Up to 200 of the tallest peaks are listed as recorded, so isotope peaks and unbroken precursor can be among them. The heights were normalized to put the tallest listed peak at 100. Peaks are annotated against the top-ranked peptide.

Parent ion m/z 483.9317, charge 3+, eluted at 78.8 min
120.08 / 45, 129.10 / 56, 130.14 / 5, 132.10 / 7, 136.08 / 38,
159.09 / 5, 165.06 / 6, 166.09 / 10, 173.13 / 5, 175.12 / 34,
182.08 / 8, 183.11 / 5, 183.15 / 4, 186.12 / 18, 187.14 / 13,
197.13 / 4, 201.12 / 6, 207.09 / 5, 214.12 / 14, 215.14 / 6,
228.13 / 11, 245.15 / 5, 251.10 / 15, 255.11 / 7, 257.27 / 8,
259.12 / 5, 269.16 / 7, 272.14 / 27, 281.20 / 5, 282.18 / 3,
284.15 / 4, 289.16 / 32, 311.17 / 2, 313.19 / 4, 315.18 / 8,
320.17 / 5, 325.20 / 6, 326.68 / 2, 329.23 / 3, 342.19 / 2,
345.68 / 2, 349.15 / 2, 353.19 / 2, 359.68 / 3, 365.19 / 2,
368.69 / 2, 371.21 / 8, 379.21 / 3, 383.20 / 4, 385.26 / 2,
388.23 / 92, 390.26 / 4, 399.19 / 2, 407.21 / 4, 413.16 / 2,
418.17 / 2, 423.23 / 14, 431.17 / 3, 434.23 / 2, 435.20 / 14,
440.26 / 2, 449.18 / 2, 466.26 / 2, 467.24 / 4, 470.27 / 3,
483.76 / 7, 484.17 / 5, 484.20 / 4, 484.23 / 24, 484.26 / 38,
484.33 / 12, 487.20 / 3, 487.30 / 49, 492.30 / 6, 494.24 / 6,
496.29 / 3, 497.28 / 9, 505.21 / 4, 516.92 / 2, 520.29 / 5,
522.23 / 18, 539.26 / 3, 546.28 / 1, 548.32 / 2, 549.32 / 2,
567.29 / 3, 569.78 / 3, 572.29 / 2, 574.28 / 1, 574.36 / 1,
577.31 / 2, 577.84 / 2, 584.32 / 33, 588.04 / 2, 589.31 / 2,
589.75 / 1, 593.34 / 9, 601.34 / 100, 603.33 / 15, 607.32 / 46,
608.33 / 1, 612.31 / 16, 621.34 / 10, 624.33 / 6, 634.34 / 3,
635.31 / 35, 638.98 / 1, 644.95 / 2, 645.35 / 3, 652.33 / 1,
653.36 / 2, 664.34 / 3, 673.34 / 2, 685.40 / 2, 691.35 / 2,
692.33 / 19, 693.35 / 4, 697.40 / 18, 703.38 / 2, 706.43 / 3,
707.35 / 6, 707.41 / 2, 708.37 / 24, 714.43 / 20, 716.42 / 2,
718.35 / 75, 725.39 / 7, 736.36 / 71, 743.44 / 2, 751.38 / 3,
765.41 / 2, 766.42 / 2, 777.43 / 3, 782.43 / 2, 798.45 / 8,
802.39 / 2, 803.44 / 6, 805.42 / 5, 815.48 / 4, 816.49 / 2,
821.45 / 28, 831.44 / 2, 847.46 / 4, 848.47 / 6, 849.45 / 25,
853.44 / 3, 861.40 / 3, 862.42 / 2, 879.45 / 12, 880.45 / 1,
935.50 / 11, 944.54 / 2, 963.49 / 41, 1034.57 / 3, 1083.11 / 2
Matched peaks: 601.34 (y5) | 388.23 (y3) | 718.35 (b6-H2O) | 736.36 (b6) | 487.30 (y4) | 607.32 (a5) | 963.49 (b8) | 136.08 (Imm-Y) | 635.31 (b5) | 175.12 (y1) | 584.32 (y5-NH3) | 289.16 (y2) | 821.45 (a7) | 272.14 (y2-NH3) | 849.45 (b7) | 708.37 (a6) | 714.43 (y6) | 522.23 (b4) | 697.40 (y6-NH3) | 186.12 (int NV-CO) | 251.10 (a2) | 435.20 (b3) | 214.12 (int NV) | 187.14 (int LT-CO) | 228.13 (int LN) | 935.50 (a8) | 371.21 (y3-NH3) | 798.45 (y7-NH3) | 215.14 (int LT) | 494.24 (a4) | 201.12 (int SL) | 173.13 (int SL-CO) | 320.17 (int YR) | 183.11 (int SL-H2O) | 520.29 (int YRSL) | 815.48 (y7) | 197.13 (int LT-H2O) | 505.21 (b4-NH3) | 313.19 (int NVV) | 407.21 (a3) | 359.68 (b6-H2O^2) | 470.27 (y4-NH3) | 368.69 (b6^2) | 418.17 (b3-NH3) | 831.44 (b7-H2O) | 577.84 (y10-NH3^2) | 608.33 (a5 M+1)
Suggested sequence: DYRSLTLNVVNR
Match confidence: 99%
Runners-up: none close
Modifications: none
Molecular formula: C62H104N20O20
Mass error: -0.2 ppm
Backbone bonds with an ion: 9 of 11
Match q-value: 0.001
Source protein: Transformation/transcription domain-associated protein (TRRAP, Q9Y4A5)
Protein positions: 1436-1447

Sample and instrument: Taxonomy: Homo sapiens. Sample conditions: material: lung tumor tissue; clinical group: non-small cell lung carcinoma; extract: MHC class I immunoprecipitation (W6/32), eluted peptides. These are peptides measured without any protease digest. Acquired on orbitrap.